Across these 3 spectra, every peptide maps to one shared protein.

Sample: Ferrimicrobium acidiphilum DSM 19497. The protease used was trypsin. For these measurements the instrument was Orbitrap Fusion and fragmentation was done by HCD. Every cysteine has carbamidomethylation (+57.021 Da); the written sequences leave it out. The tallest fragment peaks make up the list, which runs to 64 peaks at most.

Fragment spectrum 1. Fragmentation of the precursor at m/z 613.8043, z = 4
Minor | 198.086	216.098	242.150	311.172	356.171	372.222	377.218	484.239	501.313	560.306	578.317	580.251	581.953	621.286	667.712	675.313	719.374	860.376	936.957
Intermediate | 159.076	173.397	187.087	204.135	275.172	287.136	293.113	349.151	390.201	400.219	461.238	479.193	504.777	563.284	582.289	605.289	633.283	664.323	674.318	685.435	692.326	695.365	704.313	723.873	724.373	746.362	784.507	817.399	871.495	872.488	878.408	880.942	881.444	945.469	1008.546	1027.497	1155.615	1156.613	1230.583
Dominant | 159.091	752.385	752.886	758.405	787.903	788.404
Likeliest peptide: ASGALYEWAGGYAFHLPTVADAGK (prob. 99%)
Ions assigned:
- y15^2 iso1, 752.89
- y15^2, 752.39
- y8, 758.41
- y16^2 iso1, 788.40
- y16^2, 787.90
- Imm-W, 159.09
- y17^2 iso1, 881.44
- y17^2, 880.94
- y10, 1008.55
- y14^2 iso1, 724.37
- y14^2, 723.87
- y9, 871.50
- b7, 692.33
- y3, 275.17
- y13^2, 695.37
- b7-H2O, 674.32
- b5, 400.22
- b8, 878.41
- b4, 287.14
- b2, 159.08
- y18^2, 945.47
- y11 iso1, 1156.61
- y5, 461.24
- y2, 204.14
- y11, 1155.62
- internal YE, 293.11
- b6, 563.28
- y10^2, 504.78
- y4, 390.20
- internal YEW, 479.19
- y4-NH3^2, 187.09
- internal AGGY, 349.15
- internal PTVAD, 484.24
- internal GAL, 242.15
- b3, 216.10
- y11^2, 578.32
- a5, 372.22
- b3-H2O, 198.09
- y6, 560.31
- y18-NH3^2, 936.96
- internal AFH, 356.17

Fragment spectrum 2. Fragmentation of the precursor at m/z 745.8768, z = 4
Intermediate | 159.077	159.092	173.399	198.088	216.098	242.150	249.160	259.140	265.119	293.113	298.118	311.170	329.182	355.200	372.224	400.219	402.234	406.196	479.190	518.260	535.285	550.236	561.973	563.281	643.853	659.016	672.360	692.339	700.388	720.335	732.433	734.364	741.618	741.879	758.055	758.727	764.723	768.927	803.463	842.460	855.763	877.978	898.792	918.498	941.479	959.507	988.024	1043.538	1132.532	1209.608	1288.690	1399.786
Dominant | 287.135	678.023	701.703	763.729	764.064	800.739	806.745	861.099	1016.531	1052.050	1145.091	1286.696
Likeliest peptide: ASGALYEWAGGYAFHLPTVADAGKIEASK (prob. 99%)
Ions assigned:
- y22^3 iso1, 764.06
- y20^2, 1016.53
- y21^2, 1052.05
- y24^3, 861.10
- y22^2, 1145.09
- y23^3, 806.75
- y21^3, 701.70
- y22^3, 763.73
- y13, 1286.70
- b4, 287.14
- y20^3, 678.02
- b5, 400.22
- y19^2, 988.02
- y25^3, 898.79
- y17^2, 877.98
- a5, 372.22
- y23^2, 1209.61
- y13^2, 643.85
- b3-H2O, 198.09
- a4, 259.14
- y9, 918.50
- b3, 216.10
- y18^2, 959.51
- y16^2, 842.46
- y14^2, 700.39
- Imm-W, 159.09
- internal YE, 293.11
- y27^3, 941.48
- y15^2, 768.93
- y19^3, 659.02
- b6, 563.28
- y7, 732.43
- parent-NH3^4, 741.62
- y14, 1399.79
- internal LYE, 406.20
- y8, 803.46
- y8^2, 402.23
- internal YE-CO, 265.12
- y16^3, 561.97
- y21-NH3^2, 1043.54
- internal SGAL, 329.18
- a6, 535.29
- internal YEW, 479.19
- b2, 159.08
- internal GAL, 242.15

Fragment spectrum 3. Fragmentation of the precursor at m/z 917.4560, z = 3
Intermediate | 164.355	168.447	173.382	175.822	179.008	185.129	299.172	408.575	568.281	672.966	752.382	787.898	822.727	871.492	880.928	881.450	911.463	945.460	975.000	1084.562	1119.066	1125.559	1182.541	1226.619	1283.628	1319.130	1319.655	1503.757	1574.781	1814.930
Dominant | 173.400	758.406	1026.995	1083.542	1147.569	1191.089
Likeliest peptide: IANASGALYEWAGGYAFHLPTVADAGK (prob. 99%)
Ions assigned:
- y23^2, 1191.09
- y19^2, 1027.00
- y22^2, 1147.57
- y20^2, 1083.54
- y8, 758.41
- y18^2, 945.46
- y25^2, 1283.63
- y24^2, 1226.62
- b3, 299.17
- y15, 1503.76
- y15^2, 752.38
- y16^2, 787.90
- y21^2, 1119.07
- y17^2, 880.93
- b7-NH3, 568.28
- y26^2, 1319.13
- y16, 1574.78
- b2, 185.13
- parent-H2O^3, 911.46
- y9, 871.49

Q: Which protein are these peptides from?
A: Uncharacterized protein (FEAC_09450, A0A0D8FVC6).

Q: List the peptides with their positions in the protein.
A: IANASGALYEWAGGYAFHLPTVADAGK (643-669), ASGALYEWAGGYAFHLPTVADAGK (646-669), ASGALYEWAGGYAFHLPTVADAGKIEASK (646-674).

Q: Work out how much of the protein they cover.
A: 32 of its 888 residues (4%).